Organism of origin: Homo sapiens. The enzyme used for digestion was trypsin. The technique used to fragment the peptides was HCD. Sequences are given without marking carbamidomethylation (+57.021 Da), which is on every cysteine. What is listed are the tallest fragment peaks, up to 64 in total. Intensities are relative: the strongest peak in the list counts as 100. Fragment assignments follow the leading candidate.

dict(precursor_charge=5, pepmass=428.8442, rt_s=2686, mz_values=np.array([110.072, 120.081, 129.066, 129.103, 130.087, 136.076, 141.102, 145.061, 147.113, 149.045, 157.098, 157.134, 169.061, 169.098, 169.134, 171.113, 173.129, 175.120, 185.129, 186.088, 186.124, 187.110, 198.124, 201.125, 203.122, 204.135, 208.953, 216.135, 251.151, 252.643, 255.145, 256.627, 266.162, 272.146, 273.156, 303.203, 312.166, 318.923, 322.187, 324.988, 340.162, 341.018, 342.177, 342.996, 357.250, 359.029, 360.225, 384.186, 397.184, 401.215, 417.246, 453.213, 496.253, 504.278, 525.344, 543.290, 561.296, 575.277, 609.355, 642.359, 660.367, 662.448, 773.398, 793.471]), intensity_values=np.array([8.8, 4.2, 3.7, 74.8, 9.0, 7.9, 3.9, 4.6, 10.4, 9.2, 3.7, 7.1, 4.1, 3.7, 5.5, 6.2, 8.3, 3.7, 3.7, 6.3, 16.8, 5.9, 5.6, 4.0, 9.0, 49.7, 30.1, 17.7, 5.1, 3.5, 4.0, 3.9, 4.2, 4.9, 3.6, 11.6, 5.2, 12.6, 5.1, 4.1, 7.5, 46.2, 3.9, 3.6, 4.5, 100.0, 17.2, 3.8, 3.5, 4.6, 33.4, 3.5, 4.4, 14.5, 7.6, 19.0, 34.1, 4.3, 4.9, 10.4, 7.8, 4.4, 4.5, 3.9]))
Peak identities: y1 +K at 147.113, y2 +G at 204.135, y3 +V at 303.203, y4 +G at 360.225, y5 +G at 417.246, y6 +S at 504.278, y6^2+ at 252.643, y7 +G at 561.296, y8 +V at 660.367, y20^3+ at 642.359, b2 +SK at 216.135, b3 +G at 273.156, b4 +Q at 401.215, b6 +SS at 575.277, y1-H2O at 129.103, y1-NH3 at 130.087, y2-H2O at 186.124, y2-NH3 at 187.110, y7-H2O at 543.290, y7-H2O^2+ at 272.146, y9-H2O at 773.398, b2-H2O at 198.124, b3-H2O at 255.145, b4-NH3 at 384.186, internal ALH at 322.187, imm H at 110.072
Proposed peptide: SKGQSSLALHKVIMVGSGGVGK (prob. 99%)
Intensity explained: 52%
Bond coverage: 12 of 21
Source protein: Ras-related protein Ral-B (RALB, P11234)
Organism: Homo sapiens
Neutral mass: 2139.185 Da
Stretches of unproven order: S1-K2, L7-M14